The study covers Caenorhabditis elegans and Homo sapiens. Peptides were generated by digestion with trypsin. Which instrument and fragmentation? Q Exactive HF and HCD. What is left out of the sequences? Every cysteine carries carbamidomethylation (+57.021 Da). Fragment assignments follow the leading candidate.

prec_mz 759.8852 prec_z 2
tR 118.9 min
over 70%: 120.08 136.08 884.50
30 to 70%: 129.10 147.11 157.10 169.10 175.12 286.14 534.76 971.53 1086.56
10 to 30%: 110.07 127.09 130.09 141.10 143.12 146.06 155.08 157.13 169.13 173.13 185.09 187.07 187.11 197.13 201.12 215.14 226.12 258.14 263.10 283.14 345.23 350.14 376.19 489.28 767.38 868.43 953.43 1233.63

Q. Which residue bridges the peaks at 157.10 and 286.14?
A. The step is 129.04; glutamate (E) has residue mass 129.04 and matches it.

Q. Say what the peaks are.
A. 175.12 y1 +R, 376.19 y3 +SN, 489.28 y4 +L, 884.50 y8, 971.53 y9 +S, 1086.56 y10 +D, 1233.63 y11 +F, 157.10 b2 +VG, 286.14 b3 +E, 129.10 a2, 258.14 a3, 141.10 int PA-CO, 169.10 int PA, 173.13 int LS-CO, 185.09 int SP, 187.07 int GE, 201.12 int LS, 263.10 int FD, 283.14 int PAN, 350.14 int FDS, 120.08 Imm-F

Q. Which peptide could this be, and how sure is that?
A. VGEFDSPANLLSNR, probability 0.99

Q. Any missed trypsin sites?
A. The peptide contains none.

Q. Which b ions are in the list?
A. b2 and b3.